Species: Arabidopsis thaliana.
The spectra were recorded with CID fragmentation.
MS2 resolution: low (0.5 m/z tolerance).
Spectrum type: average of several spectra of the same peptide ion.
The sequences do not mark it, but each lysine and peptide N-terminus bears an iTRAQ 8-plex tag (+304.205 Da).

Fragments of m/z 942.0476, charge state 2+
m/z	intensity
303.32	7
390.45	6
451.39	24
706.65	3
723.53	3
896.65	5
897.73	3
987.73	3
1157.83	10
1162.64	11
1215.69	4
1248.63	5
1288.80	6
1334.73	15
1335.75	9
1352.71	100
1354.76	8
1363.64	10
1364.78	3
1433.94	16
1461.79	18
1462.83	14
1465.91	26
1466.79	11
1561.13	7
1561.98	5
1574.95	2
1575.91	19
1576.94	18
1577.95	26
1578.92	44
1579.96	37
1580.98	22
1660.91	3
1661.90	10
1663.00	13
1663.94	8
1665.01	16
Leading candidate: LLPQGSSGIMSGK
How sure: confident, 99%
Theoretical neutral mass: 1882.0807 Da; Matched intensity: 40%; Cleavages seen: 6 of 12; Protein match: Eukaryotic translation initiation factor isoform 4G-1 (EIF(ISO)4G1, Q93ZT6); Position in protein: 555-567
Assignments: [(451.39, "y1"), (896.65, "y6"), (1352.71, "y11"), (1465.91, "y12"), (987.73, "b7"), (1157.83, "b9"), (1288.80, "b10"), (1334.73, "y11-18"), (390.45, "a1"), (897.73, "y6 13C"), (1335.75, "y11-18 13C"), (1466.79, "y12 13C")]